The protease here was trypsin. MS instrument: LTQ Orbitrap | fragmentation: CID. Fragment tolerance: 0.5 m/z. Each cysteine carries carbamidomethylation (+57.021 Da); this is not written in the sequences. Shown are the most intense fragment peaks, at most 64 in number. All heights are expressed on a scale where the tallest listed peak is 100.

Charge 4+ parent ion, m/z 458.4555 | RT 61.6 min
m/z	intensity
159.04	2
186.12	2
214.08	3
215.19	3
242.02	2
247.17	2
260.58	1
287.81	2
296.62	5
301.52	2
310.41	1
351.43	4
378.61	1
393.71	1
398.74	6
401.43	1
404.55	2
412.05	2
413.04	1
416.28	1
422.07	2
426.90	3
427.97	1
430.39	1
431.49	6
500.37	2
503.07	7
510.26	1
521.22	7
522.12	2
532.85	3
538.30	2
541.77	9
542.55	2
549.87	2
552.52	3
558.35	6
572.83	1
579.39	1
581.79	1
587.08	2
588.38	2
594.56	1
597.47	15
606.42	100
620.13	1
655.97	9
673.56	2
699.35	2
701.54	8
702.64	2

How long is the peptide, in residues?
The peptide is 15 residues long.

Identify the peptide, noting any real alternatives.
SADCSVEEEPWKHEK 0.99

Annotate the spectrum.
m/z 541.77: y8 2+
m/z 606.42: y9 2+ +E
m/z 655.97: y10 2+ +V
m/z 558.35: y13 3+ +DCS
m/z 521.22: b5
m/z 532.85: y8-H2O 2+
m/z 597.47: y9-H2O 2+
m/z 503.07: b5-H2O
m/z 522.12: b5 13C

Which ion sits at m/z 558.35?
The signal at m/z 558.35 corresponds to y13 3+, namely the last 13 residues (DCSVEEEPWKHEK), charge 3+.

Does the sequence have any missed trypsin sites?
The number of missed sites is 1: after K12.

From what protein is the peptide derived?
Amino acid transporter (SLC1A2, A0AAA9S3R5), residues 604 to 618.